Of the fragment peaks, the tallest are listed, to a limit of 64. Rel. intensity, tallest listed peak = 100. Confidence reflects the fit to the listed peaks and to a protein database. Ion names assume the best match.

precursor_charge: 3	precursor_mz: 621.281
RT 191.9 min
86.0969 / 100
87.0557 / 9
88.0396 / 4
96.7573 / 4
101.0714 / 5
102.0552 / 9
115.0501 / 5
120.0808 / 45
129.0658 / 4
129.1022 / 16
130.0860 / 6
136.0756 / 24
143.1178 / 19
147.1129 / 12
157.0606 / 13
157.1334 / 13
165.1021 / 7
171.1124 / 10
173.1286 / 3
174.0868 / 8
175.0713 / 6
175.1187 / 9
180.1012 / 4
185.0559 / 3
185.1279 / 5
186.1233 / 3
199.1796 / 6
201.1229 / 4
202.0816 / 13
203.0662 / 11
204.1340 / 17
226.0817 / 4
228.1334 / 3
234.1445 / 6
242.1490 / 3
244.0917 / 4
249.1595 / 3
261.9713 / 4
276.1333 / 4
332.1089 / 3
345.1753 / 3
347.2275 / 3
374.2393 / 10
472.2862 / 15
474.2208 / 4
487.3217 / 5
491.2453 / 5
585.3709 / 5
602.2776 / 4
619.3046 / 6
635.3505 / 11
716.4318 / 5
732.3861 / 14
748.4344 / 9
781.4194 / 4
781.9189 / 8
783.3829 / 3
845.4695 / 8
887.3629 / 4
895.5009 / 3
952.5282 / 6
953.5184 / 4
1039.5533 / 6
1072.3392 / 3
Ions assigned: 147.11 [y(1) +K]; 204.13 [y(2) +G]; 374.24 [y(4) +GI]; 487.32 [y(5) +I]; 716.43 [y(7) +TQ]; 203.07 [b(2) +SD]; 332.11 [b(3) +E]; 129.10 [y(1)-H2O]; 130.09 [y(1)-NH3]; 186.12 [y(2)-H2O]; 185.06 [b(2)-H2O]; 175.07 [a(2)]; 143.12 [IG-CO internal]; 171.11 [IG internal]; 226.08 [EN-H2O internal]; 228.13 [GIG internal]; 242.15 [QI internal]; 244.09 [EN internal]; 86.10 [immonium L/I]; 87.06 [immonium N]; 88.04 [immonium D]; 101.07 [immonium Q]; 102.06 [immonium E]; 120.08 [immonium F]; 136.08 [immonium Y]
Rank 1: SDENFENYM[+15.9949]TQIGIGK
Probability correct: 90%
Calculated monoisotopic mass: 1860.8200 Da | Intensity explained: 58% | Protein match: Uncharacterized protein (TRIADDRAFT_59086, B3S4H4) | Location: 15-30
Probable second peptide in the scan: NSSGFLYPLSR (2+), giving 175.12 [y(1)]; 202.08 [b(2)]; 472.29 [y(4)]; 635.35 [y(5)]; 748.43 [y(6)]; 895.50 [y(7)]; 952.53 [y(8)]; 1039.55 [y(9)]

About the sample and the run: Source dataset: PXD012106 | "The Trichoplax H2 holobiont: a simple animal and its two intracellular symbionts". The sample was prepared from Trichoplax sp. H2. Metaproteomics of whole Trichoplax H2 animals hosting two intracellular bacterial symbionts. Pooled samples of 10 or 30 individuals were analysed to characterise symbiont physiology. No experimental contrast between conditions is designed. Conditions of this sample: material: whole animals. Digestion of the proteins employed trypsin. Fragment spectra were generated by HCD and measured on Q Exactive.